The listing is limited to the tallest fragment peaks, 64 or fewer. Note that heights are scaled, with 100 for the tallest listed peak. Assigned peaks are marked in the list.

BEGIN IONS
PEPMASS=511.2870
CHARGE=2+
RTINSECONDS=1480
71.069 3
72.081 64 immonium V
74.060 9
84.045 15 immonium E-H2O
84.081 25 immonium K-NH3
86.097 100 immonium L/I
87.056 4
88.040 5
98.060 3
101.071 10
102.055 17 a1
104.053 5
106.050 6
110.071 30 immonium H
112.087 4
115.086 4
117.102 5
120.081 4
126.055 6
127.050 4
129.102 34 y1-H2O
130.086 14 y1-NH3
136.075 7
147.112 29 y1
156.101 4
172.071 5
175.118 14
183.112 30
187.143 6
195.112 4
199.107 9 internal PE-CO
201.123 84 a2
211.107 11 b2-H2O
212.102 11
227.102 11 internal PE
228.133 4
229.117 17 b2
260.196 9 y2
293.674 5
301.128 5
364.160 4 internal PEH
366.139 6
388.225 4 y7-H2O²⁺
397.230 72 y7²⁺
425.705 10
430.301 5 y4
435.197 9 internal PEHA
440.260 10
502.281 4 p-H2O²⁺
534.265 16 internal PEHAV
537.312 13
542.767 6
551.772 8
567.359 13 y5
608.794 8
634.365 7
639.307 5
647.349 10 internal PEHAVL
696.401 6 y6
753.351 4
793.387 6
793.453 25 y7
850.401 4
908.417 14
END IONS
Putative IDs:
- EVPEHAVLK | 0.99
Theoretical neutral mass: 1020.5604 Da
Share of listed intensity explained: 71%
Bonds covered: 6 of 8
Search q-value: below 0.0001
Source protein: Heterogeneous nuclear ribonucleoprotein U (HNRNPU, A0A671WKQ2)
Protein positions: 554-562
Organism: Sparus aurata
Neutral mass: 1020.559 Da
Order taken from the database: E1-V2, A6-V7

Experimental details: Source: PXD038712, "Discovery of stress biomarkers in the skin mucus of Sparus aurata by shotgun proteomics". Source species: Sparus aurata. Sample details: material: skin mucus; treatment: hypoxia. Cleaved with trypsin. MS/MS acquired on Q Exactive.